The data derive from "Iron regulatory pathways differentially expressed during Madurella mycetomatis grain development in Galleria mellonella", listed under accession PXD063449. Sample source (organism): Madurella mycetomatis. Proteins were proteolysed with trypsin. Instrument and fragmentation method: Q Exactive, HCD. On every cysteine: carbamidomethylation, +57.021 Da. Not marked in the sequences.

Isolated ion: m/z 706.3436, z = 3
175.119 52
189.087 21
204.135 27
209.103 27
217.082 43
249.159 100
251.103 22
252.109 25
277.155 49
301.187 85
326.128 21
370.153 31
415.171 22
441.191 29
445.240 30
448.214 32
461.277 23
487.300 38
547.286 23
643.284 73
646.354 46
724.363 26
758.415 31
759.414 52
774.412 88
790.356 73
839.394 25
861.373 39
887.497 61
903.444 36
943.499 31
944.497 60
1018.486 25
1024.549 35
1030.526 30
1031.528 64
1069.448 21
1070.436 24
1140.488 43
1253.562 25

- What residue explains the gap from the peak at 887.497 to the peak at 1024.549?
  The distance between the peaks is 137.052, which fits the residue mass of histidine (H), 137.059.

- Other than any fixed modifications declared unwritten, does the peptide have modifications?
  No, there is none to report.

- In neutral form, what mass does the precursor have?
  2116.009 Da, found by subtracting 1.00728 from the m/z and multiplying the difference by 3.

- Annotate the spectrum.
  y1: 175.119
b3: 370.153
b4: 441.191
y4: 448.214
y5: 547.286
y6: 646.354
y7: 774.412
y8: 887.497
y9: 1024.549

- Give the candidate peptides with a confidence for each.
  MTHALSSSYDHLQVVGSER (prob. 99%)

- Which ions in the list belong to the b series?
  b3 and b4.

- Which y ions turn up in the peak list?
  y1, y4, y5, y6, y7, y8 and y9.